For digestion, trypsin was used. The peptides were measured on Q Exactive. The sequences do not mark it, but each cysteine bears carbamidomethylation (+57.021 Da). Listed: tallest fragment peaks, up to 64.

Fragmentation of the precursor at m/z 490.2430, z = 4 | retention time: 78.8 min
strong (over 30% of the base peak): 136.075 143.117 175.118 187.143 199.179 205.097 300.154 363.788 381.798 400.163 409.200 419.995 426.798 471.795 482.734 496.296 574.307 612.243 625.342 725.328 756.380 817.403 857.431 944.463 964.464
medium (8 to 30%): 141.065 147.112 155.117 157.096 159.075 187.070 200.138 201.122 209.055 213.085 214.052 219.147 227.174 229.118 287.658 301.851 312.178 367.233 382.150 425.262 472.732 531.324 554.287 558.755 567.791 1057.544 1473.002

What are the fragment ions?
136.08 immonium Y, 175.12 y1, 287.66 y4(2+), 382.15 b3-H2O, 400.16 b3, 409.20 y7(2+), 482.73 y8(2+), 567.79 y10(2+), 574.31 y4, 612.24 b5, 725.33 b6, 817.40 y7, 964.46 y8

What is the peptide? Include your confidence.
#1 DFHPDLVAVFGADHVYR: very strong
Probable co-eluting peptide: ADLLLSTMEALHR (3+), giving 187.07 b2, 300.15 b3, 312.18 y2, 425.26 y3, 496.30 y4, 625.34 y5, 756.38 y6, 857.43 y7, 944.46 y8, 1057.54 y9